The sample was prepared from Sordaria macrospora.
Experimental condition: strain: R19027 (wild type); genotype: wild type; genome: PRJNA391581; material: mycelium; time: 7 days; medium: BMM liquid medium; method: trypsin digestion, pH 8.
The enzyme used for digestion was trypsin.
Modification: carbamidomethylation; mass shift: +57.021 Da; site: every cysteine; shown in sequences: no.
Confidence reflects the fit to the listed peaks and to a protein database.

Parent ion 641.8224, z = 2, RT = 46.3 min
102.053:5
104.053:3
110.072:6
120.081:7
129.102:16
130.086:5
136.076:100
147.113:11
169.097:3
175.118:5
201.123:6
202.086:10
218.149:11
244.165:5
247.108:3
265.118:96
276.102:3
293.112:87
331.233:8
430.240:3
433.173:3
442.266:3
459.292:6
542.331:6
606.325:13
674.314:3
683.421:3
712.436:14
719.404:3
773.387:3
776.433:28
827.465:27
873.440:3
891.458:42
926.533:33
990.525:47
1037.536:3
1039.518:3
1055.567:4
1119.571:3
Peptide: YEVDGLM[Oxidation]QLAK (99%)
Modified residues: oxidation on M7
Calculated mass: 1281.6275 Da
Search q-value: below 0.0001
Protein match: Alkyl transferase (SMACR_08438, A0A8S8ZS28)
Residues: 102-112
Precursor neutral mass: 1281.630 Da
Ion assignments: imm M (104.053), y1-H2O+ (129.102), y1-NH3+ (130.086), imm Y (136.076), y1+ (147.113), y2-NH3+ (201.123), y2+ (218.149), a2+ (265.118), int(M[Oxidation]Q) (276.102), b2+ (293.112), y3+ (331.233), int(DGLM[Oxidation]) (433.173), y4-NH3+ (442.266), y4+ (459.292), y5-CH4SO+ (542.331), y5+ (606.325), y7-CH4SO+ (712.436), y6+ (719.404), y7+ (776.433), y8-CH4SO+ (827.465), y8-H2O+ (873.440), y8+ (891.458), y9-CH4SO+ (926.533), y9+ (990.525), y10-CH4SO+ (1055.567), y10+ (1119.571)